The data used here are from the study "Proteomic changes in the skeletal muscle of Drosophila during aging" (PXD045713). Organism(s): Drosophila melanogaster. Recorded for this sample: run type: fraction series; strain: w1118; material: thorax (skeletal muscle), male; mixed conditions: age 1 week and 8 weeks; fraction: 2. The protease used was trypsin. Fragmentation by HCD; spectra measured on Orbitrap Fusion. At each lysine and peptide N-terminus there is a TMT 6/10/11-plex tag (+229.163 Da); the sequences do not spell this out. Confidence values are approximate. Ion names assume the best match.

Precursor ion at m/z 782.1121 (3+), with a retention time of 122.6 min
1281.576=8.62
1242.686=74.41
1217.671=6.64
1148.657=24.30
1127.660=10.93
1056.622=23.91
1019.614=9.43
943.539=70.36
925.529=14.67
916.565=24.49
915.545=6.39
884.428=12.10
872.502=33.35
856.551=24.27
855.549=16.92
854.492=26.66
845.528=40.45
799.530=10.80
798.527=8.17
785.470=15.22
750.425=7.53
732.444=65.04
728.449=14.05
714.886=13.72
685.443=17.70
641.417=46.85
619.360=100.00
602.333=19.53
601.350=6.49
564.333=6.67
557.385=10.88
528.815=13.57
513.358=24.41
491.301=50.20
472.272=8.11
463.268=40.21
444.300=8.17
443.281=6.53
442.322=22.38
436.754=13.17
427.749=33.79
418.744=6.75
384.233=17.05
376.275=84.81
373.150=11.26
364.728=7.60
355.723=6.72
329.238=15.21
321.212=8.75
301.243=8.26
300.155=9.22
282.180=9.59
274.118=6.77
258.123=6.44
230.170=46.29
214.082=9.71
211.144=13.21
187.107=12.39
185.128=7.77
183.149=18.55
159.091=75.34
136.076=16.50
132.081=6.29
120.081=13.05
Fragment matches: 376.28 y1 +K | 491.30 y2 +D | 619.36 y3 +Q | 732.44 y4 +I | 845.53 y5 +L | 916.57 y6 +A | 1217.67 y8 +DW | 329.24 b1 +V | 442.32 b2 +I | 513.36 b3 +A | 641.42 b4 +Q | 728.45 b5 +S | 785.47 b6 +G | 872.50 b7 +S | 943.54 b8 +A | 1056.62 b9 +L | 1127.66 b10 +A | 1242.69 b11 +D | 601.35 y3-H2O | 602.33 y3-NH3 | 854.49 b7-H2O | 925.53 b8-H2O | 301.24 a1 | 915.55 a8 | 185.13 internal IA | 258.12 internal WA | 300.16 internal LAD | 373.15 internal ADW | 159.09 imm. W | 230.17 whole tag
Suggested sequence: VIAQSGSALADWALIQDK
ID confidence: 99%
PTMs: only the fixed ones
Elemental formula: C100[13C]8H176N24[15N]2O31
Monoisotopic mass: 2343.3204 Da
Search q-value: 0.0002
Taxon: Drosophila melanogaster